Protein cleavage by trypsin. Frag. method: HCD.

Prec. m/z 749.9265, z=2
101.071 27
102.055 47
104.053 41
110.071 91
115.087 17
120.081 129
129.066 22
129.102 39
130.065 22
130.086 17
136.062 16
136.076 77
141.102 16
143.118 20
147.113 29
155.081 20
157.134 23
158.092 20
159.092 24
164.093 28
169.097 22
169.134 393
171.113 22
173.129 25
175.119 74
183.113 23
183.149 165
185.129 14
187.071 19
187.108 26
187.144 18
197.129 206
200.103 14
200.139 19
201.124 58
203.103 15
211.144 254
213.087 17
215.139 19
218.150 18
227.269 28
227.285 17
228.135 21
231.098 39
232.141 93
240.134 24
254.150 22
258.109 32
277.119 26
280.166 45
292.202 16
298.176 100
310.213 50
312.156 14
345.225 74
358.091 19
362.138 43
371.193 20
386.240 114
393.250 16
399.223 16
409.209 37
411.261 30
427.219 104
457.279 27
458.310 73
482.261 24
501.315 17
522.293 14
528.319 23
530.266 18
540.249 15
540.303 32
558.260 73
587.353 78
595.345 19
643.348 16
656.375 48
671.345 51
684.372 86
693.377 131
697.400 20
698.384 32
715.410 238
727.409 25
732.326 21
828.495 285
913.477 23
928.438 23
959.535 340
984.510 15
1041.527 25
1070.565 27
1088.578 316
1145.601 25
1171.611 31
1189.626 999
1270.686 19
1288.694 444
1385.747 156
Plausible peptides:
1. IPVTEMIQEIIGR, 90%
Modifications: none | Chemical formula: C66H115N17O20S | Calculated monoisotopic mass: 1497.8225 Da | Bonds covered: 12 of 12 | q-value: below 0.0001 | Precursor neutral mass: 1497.838 Da
Marked peaks: 101.07: Q immonium, 102.06: E immonium, 104.05: M immonium, 143.12: int(IG-28), 158.09: y1-17, 169.13: int(PV-28), 171.11: int(IG), 173.13: int(VT-28), 175.12: y1, 183.11: int(VT-18), 183.15: a2, 197.13: int(PV), 201.12: int(VT), 203.10: int(TE-28), 211.14: b2, 213.09: int(TE-18), 231.10: int(TE), 232.14: y2, 258.11: int(QE), 280.17: int(PVT-18), 292.20: b3-18, 298.18: int(PVT), 310.21: b3, 345.23: y3, 362.14: int(TEM), 371.19: int(IQE), 393.25: b4-18, 411.26: b4, 427.22: int(PVTE), 458.31: y4, 522.29: b5-18, 540.30: b5, 558.26: int(PVTEM), 587.35: y5, 643.35: a6, 671.35: b6, 684.37: y12-18^2, 693.38: y12^2, 697.40: y6-18, 698.38: y6-17, 715.41: y6, 828.50: y7, 959.54: y8, 1041.53: b9, 1070.57: y9-18, 1088.58: y9, 1171.61: y10-18, 1189.63: y10, 1270.69: y11-18, 1288.69: y11, 1385.75: y12